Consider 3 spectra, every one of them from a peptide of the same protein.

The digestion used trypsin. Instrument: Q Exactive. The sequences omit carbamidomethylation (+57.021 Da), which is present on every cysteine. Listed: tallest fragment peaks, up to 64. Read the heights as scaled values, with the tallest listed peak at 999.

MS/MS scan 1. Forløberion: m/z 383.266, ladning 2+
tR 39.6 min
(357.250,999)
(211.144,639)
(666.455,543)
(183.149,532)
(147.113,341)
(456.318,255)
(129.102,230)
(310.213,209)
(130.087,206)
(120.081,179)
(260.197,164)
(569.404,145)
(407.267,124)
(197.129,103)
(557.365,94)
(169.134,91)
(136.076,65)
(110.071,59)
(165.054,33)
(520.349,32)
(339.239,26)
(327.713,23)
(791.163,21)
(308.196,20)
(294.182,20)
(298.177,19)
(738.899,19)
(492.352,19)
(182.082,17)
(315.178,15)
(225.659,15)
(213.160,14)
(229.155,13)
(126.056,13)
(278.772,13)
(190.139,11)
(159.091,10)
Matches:
1. VPLVPLK [very strong]
Annotation: 147.113: y(1); 260.197: y(2); 357.250: y(3); 456.318: y(4); 569.404: y(5); 666.455: y(6); 197.129: b(2); 310.213: b(3); 129.102: y(1)-H2O; 130.087: y(1)-NH3; 339.239: y(3)-H2O; 169.134: a(2); 183.149: int. PL-CO; 211.144: int. PL; 213.160: int. LV; 407.267: int. PLVP; 520.349: int. PLVPL

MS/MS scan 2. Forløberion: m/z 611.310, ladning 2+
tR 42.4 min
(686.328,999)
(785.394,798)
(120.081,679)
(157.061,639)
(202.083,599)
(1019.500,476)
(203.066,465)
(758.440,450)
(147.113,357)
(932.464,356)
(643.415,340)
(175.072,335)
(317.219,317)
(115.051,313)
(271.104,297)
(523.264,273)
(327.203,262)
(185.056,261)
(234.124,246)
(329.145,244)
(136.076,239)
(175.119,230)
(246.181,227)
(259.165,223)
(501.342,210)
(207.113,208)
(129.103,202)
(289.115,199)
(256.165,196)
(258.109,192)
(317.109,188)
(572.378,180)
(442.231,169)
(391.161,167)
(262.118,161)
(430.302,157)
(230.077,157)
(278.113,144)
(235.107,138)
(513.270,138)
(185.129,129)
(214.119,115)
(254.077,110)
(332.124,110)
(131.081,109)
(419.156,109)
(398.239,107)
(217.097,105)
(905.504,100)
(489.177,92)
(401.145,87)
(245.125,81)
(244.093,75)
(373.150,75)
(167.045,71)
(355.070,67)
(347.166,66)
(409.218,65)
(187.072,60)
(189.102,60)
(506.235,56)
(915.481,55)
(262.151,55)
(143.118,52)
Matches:
1. SDNFDAAALAVK [very strong]
Annotation: 147.113: y(1); 246.181: y(2); 317.219: y(3); 430.302: y(4); 501.342: y(5); 572.378: y(6); 643.415: y(7); 758.440: y(8); 905.504: y(9); 203.066: b(2); 317.109: b(3); 129.103: y(1)-H2O; 185.056: b(2)-H2O; 175.072: a(2); 289.115: a(3); 214.119: int. AAA; 256.165: int. AAL; 258.109: int. DAA; 327.203: int. AAAL; 329.145: int. DAAA; 120.081: imm F
Probable co-eluting peptide: SNSFVYNFSR (2+), giving 175.119: y(1); 202.083: b(2); 262.151: y(2); 409.218: y(3); 523.264: y(4); 686.328: y(5); 785.394: y(6); 932.464: y(7); 1019.500: y(8)

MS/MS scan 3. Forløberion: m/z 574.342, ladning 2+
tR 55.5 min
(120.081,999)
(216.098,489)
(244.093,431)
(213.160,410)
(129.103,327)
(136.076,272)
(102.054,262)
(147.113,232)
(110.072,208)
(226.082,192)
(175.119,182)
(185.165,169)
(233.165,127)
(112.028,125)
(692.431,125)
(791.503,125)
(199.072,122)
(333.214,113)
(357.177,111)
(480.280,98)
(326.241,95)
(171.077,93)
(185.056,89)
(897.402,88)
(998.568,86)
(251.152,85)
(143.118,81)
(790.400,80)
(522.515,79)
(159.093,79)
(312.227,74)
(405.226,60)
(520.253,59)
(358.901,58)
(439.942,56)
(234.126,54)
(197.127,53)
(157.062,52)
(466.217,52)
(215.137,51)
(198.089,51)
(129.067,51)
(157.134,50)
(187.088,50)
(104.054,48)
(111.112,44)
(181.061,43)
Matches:
1. NEIVLVFSVK [very strong]
Annotation: 147.113: y(1); 333.214: y(3); 480.280: y(4); 692.431: y(6); 791.503: y(7); 244.093: b(2); 357.177: b(3); 129.103: y(1)-H2O; 226.082: b(2)-H2O; 216.098: a(2); 185.165: int. IV-CO; 213.160: int. IV; 312.227: int. VLV; 326.241: int. IVL; 102.054: imm E; 120.081: imm F

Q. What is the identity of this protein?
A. Lipoprotein (TPE_2796, S6A2D3, Treponema pedis).

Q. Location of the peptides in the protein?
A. NEIVLVFSVK (33-42), SDNFDAAALAVK (169-180), VPLVPLK (192-198).

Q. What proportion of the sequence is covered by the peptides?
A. 29 of 198 amino acid residues (15%).